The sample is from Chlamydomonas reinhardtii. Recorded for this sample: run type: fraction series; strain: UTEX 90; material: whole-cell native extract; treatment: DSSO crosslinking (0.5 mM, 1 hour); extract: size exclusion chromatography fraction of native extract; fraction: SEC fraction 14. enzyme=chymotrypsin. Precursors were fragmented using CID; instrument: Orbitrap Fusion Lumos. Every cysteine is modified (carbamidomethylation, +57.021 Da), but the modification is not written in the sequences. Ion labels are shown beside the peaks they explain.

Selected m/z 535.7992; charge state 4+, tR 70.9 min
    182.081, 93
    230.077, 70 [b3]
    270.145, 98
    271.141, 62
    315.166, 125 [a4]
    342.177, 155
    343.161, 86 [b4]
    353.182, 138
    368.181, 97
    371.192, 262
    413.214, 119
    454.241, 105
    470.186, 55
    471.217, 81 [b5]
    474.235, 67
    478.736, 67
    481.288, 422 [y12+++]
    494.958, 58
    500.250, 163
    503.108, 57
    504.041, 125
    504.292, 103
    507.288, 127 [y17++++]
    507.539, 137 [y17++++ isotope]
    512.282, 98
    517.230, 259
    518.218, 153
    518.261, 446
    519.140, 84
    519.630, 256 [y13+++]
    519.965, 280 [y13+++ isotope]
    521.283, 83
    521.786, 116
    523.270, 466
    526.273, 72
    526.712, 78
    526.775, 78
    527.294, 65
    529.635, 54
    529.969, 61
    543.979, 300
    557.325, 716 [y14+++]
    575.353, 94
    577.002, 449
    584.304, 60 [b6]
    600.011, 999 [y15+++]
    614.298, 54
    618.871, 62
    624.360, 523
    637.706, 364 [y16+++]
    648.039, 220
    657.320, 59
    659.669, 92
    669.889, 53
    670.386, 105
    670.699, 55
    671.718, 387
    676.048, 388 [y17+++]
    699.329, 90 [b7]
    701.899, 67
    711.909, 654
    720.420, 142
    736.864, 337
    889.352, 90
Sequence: GGDLQLDQREVVRDSVKLL [90%]
Monoisotopic mass: 2139.1648 Da; Matched intensity: 35%; Cleavages seen: 6 of 18; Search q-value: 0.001